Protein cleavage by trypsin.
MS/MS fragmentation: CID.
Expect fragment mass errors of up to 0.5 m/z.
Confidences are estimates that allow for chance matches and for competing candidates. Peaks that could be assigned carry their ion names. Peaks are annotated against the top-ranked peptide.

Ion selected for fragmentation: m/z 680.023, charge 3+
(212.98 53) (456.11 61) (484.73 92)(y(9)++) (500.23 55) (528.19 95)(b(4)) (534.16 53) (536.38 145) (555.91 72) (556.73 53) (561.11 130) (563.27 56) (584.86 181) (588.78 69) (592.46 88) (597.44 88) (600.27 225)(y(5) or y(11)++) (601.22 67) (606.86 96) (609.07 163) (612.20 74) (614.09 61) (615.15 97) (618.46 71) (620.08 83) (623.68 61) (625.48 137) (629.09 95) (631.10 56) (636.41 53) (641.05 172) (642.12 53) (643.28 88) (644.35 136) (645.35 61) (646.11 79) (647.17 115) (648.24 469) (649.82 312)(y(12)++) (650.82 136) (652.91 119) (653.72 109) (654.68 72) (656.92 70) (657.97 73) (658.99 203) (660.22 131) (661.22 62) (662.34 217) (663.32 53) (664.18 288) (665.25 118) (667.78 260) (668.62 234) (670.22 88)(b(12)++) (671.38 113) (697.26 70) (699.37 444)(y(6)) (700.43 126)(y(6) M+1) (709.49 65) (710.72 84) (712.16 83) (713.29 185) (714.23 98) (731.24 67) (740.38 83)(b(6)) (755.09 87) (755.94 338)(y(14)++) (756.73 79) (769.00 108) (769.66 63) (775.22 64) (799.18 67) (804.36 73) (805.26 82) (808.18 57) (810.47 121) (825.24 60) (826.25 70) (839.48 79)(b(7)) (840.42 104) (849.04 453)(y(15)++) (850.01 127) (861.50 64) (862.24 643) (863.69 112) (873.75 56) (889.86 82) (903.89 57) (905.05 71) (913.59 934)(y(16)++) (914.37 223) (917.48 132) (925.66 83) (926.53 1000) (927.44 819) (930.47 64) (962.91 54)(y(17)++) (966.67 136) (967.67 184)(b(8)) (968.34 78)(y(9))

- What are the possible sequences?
  LVEWIVVQCGPDVGRPDR
Confidence in the match: 99%

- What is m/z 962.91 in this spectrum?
  The identity of the m/z 962.91 peak is y(17)++: the last 17 residues (VEWIVVQCGPDVGRPDR), charge 2+.